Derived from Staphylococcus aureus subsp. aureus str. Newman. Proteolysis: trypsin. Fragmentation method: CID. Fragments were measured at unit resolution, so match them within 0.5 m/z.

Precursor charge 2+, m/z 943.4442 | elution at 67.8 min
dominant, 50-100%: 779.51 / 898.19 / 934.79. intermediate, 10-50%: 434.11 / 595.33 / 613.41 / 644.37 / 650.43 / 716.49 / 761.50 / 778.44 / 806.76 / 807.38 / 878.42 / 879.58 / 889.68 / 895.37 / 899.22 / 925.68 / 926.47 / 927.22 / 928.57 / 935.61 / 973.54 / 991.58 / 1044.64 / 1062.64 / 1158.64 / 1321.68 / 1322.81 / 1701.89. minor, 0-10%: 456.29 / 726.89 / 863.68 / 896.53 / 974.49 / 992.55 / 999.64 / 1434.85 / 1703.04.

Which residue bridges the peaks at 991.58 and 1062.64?
The step is 71.06; alanine (A) has residue mass 71.04 and matches it.

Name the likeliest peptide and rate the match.
1. C(cam)IC(cam)LYNAPDEEAVR(+10)R(+10): 99%

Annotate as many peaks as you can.
- 434.11: b3
- 650.43: y5
- 726.89: y12(2+)
- 761.50: y6-H2O
- 779.51: y6
- 807.38: b6-NH3
- 863.68: y14(2+)
- 878.42: b7-NH3
- 879.58: b7-NH3 13C
- 895.37: b7
- 896.53: b7 13C
- 934.79: precursor-H2O(2+)
- 973.54: y8-H2O
- 991.58: y8
- 1044.64: y9-H2O
- 1062.64: y9
- 1158.64: y10-H2O
- 1321.68: y11-H2O
- 1322.81: y11-H2O 13C
- 1434.85: y12-H2O
- 1701.89: b14
- 1703.04: b14 13C

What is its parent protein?
Uncharacterized protein (NWMN_0115, A0A0H3K6D1), residues 141 to 155.

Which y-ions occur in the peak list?
y5, y6, y8, y9, y12 and y14.

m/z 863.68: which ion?
The ion at m/z 863.68 is y14(2+), corresponding to the last 14 residues (ICLYNAPDEEAVRR), charge 2+.

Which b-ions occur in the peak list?
b3, b7 and b14.